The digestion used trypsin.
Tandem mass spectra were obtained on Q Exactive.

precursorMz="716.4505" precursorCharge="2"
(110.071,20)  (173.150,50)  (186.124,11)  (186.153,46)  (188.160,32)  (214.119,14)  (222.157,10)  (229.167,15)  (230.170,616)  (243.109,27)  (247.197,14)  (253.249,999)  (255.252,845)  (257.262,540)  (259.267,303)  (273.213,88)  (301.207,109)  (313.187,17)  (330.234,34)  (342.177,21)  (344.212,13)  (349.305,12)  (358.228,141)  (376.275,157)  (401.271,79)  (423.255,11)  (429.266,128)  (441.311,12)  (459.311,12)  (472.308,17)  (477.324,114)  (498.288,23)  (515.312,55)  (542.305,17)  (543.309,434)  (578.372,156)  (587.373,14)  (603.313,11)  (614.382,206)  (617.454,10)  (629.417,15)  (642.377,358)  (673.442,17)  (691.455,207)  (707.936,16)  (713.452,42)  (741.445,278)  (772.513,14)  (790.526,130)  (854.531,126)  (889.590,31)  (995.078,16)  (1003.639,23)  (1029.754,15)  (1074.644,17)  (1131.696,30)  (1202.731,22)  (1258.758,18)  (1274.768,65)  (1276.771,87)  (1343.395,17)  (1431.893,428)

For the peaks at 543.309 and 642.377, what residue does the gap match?
Observed difference: 99.068. Matching residue: valine (V). Residue mass: 99.068.

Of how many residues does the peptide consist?
The peptide is 10 residues long.

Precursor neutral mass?
It is 1430.886 Da, since (m/z − 1.00728) × 2 gives that value.

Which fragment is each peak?
mz,ion
376.275,y1+ +K[TMT6plex]
477.324,y2+ +T
578.372,y3+ +T
691.455,y4+ +L
790.526,y5+ +V
889.590,y6+ +V
1003.639,y7+ +N
1131.696,y9+ +GA
301.207,b1+ +[TMT6plex]-A
358.228,b2+ +G
429.266,b3+ +A
543.309,b4+ +N
642.377,b5+ +V
741.445,b6+ +V
854.531,b7+ +L
459.311,y2-H2O+
673.442,y4-H2O+
772.513,y5-H2O+
273.213,a1+
330.234,a2+
401.271,a3+
515.312,a4+
614.382,a5+
713.452,a6+
707.936,precursor-NH3++
1431.893,precursor+
243.109,internal GAN
313.187,internal NVV
342.177,internal GANV
230.170,whole tag

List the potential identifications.
[TMT6plex]-AGANVVLTTK[TMT6plex]
Confidence: high
Alternatives: none

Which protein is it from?
T-complex protein 1 subunit alpha (KIW84_071694, A0A9D4VIY4, Pisum sativum), residues 284 to 293 (shared; other genes: 1).